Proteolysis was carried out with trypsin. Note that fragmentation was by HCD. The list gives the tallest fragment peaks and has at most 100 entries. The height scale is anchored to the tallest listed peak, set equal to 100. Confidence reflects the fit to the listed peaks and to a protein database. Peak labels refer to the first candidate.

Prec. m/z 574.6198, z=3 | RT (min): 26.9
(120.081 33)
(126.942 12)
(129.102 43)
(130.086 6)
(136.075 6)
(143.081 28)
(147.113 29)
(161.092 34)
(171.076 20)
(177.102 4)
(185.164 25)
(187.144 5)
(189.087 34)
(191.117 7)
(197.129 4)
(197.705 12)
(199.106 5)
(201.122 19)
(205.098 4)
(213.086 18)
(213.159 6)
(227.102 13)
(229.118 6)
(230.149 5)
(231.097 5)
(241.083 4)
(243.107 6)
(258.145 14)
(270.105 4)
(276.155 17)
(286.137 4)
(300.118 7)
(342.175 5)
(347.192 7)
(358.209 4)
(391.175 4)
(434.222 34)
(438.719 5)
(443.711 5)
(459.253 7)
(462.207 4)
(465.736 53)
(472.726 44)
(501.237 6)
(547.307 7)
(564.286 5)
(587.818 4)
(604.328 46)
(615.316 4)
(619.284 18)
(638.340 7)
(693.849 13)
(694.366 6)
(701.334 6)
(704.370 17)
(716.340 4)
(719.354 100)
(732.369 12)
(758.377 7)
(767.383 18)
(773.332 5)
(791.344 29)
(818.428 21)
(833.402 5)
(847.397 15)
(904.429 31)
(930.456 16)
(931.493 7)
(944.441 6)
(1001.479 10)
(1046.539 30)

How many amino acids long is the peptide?
Residues: 16.

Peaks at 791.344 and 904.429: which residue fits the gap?
The match is leucine or isoleucine (L/I): gap 113.085, residue mass 113.084.

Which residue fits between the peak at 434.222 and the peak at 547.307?
The interval measures 113.085 and matches leucine or isoleucine (L/I), residue mass 113.084.

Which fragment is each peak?
147.113 -> y1 | 276.155 -> y2 | 347.192 -> y3 | 434.222 -> y4 | 547.307 -> y5 | 604.328 -> y6 | 719.354 -> y7 | 818.428 -> y8 | 1046.539 -> y10 | 587.818 -> y11(2+) | 638.340 -> y12(2+) | 767.383 -> y14(2+) | 189.087 -> b2 | 791.344 -> b7 | 904.429 -> b8 | 129.102 -> y1-H2O | 130.086 -> y1-NH3 | 258.145 -> y2-H2O | 693.849 -> y13-H2O(2+) | 758.377 -> y14-H2O(2+) | 171.076 -> b2-H2O | 300.118 -> b3-H2O | 773.332 -> b7-H2O | 443.711 -> b8-H2O(2+) | 161.092 -> a2 | 185.164 -> internal LV-CO | 201.122 -> internal LS | 213.086 -> internal TE-H2O | 213.159 -> internal LV | 229.118 -> internal DL | 230.149 -> internal TK | 231.097 -> internal TE | 286.137 -> internal DGL

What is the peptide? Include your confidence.
STEETKDLVDGLSAEK, 99%

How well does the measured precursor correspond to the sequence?
Since the calculated m/z is 574.6195, the error works out to +0.5 ppm.